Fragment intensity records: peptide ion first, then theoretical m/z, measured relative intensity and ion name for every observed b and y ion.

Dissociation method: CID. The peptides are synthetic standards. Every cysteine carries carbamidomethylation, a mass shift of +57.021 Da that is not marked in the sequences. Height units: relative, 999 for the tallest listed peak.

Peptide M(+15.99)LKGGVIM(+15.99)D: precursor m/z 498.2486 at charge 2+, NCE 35
[261.13, 70] b2
[281.08, 340] y2
[358.21, 40] b7^2+
[368.19, 20] y7^2+
[389.22, 40] b3
[394.16, 160] y3
[431.73, 999] b8^2+
[446.24, 10] b4
[602.33, 240] b6
[607.28, 70] y6
[715.42, 619] b7
[735.37, 100] y7
[862.45, 10] b8

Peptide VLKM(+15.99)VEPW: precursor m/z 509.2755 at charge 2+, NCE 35
[205.10, 190] y1
[213.16, 80] b2
[302.15, 999] y2
[341.25, 10] b3
[403.20, 40] y6^2+
[407.23, 160] b7^2+
[431.19, 150] y3
[459.74, 70] y7^2+
[488.29, 50] b4
[587.36, 170] b5
[677.30, 20] y5
[716.40, 879] b6
[805.39, 390] y6
[813.45, 90] b7
[918.48, 20] y7

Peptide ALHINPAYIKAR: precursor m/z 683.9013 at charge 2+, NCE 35
[246.16, 10] y2
[322.19, 460] b3
[323.69, 60] b6^2+
[374.25, 40] y3
[409.75, 20] y7^2+
[435.27, 190] b4
[487.34, 50] y4
[523.31, 30] y9^2+
[549.31, 310] b5
[561.33, 30] b10^2+
[591.84, 999] y10^2+
[596.85, 10] b11^2+
[646.37, 10] b6
[648.38, 50] y11^2+
[650.40, 50] y5
[717.40, 20] b7
[721.44, 30] y6
[818.49, 809] y7
[880.47, 40] b8
[932.53, 949] y8
[993.55, 50] b9
[1045.62, 410] y9
[1121.65, 20] b10
[1182.67, 20] y10
[1192.68, 10] b11

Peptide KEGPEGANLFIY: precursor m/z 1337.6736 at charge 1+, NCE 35
[541.26, 80] b5
[598.28, 20] b6
[669.32, 120] b7
[783.36, 80] b8
[896.45, 200] b9
[1023.51, 40] y9
[1043.52, 380] b10
[1080.54, 110] y10
[1156.60, 999] b11
[1209.58, 30] y11